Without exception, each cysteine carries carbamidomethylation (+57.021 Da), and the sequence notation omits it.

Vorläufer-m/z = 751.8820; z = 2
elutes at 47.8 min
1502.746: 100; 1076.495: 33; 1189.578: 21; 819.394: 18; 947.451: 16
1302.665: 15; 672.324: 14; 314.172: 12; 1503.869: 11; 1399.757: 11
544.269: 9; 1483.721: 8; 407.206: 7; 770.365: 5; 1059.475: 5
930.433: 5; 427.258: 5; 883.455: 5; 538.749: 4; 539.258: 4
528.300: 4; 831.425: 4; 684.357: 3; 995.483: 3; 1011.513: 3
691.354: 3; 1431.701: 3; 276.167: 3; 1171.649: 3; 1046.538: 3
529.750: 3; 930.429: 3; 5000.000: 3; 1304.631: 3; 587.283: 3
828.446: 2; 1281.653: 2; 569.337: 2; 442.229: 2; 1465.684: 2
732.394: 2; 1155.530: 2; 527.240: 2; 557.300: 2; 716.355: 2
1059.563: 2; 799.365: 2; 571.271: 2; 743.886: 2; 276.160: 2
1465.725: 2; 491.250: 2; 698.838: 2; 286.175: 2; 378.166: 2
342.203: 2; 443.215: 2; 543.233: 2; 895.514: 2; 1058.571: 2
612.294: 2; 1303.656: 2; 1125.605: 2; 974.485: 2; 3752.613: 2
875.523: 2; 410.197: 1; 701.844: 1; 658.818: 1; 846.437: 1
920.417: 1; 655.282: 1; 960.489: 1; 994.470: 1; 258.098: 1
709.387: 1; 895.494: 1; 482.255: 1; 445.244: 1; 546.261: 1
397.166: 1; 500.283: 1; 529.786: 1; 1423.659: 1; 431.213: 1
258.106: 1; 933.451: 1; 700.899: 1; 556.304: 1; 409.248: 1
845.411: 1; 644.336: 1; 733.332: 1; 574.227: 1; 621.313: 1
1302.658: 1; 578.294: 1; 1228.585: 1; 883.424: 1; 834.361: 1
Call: AEIIEQFQHMTR
Estimated confidence: near certain
Modified residues: none
Theoretical neutral mass: 1501.7347 Da
Precursor mass error: +9.8 ppm
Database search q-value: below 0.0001
Precursor neutral mass: 1501.749 Da
Stretches of unproven order: T11-R12
Assigned peaks:
mz,ion
276.167,y2
286.175,a3
314.172,b3
397.166,int. QHM
407.206,y3
409.248,b4-H2O
410.197,y6++
427.258,b4
527.240,y4-NH3
528.300,a5
529.750,y8-H2O++
538.749,y8++
544.269,y4
556.304,b5
672.324,y5
684.357,b6
716.355,y11++
819.394,y6
831.425,b7
930.429,y7-NH3
947.451,y7
1059.475,y8-NH3
1076.495,y8
1189.578,y9
1302.665,y10
1431.701,y11
1502.746,parent

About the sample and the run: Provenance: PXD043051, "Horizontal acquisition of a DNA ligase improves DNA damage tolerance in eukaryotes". In terms of species, the sample is from Adineta vaga. Recorded for this sample: material: whole animal soluble protein extract. Proteins were subjected to digestion with trypsin. The instrument in this experiment was timsTOF Pro.